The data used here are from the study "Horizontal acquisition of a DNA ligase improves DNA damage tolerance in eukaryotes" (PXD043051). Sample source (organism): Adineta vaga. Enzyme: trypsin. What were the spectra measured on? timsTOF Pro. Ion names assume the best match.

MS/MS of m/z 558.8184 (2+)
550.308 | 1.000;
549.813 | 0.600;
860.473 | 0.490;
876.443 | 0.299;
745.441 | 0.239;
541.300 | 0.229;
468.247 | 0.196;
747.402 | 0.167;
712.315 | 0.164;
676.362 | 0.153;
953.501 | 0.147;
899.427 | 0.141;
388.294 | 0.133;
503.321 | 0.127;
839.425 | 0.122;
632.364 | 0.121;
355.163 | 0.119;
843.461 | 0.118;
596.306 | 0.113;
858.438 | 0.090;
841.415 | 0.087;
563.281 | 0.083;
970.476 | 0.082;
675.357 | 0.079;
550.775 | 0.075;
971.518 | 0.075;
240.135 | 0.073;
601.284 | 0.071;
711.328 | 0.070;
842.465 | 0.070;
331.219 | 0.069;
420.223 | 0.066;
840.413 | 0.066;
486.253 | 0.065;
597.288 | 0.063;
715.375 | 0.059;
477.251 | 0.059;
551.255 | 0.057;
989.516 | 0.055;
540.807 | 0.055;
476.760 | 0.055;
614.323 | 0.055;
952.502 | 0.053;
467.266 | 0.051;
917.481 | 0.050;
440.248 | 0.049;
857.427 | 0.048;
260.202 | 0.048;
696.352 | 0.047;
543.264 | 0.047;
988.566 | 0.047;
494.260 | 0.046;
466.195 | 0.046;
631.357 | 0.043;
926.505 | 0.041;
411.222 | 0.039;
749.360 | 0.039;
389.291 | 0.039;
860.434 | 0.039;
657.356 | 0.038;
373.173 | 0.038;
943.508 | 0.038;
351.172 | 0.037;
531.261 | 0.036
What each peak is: 260.202 -> y2 +LK, 388.294 -> y3 +K, 503.321 -> y4 +D, 632.364 -> y5 +E, 745.441 -> y6 +L, 860.473 -> y7 +D, 988.566 -> y8 +K, 614.323 -> b5, 857.427 -> b7 +DK, 842.465 -> y7-H2O, 843.461 -> y7-NH3, 240.135 -> b2-NH3, 355.163 -> b3-NH3, 467.266 -> b4-H2O, 468.247 -> b4-NH3, 596.306 -> b5-H2O, 597.288 -> b5-NH3, 711.328 -> b6-H2O, 712.315 -> b6-NH3, 839.425 -> b7-H2O, 840.413 -> b7-NH3, 420.223 -> b7-H2O(2+), 952.502 -> b8-H2O, 953.501 -> b8-NH3, 476.760 -> b8-H2O(2+), 477.251 -> b8-NH3(2+), 549.813 -> precursor-H2O(2+), 550.308 -> precursor-NH3(2+), 373.173 -> int. EDK
Possible sequences:
1. QKDLEDKLK [likely, 75%]
2. none of these [long shot, 25%]
Measured neutral mass: 1115.622 Da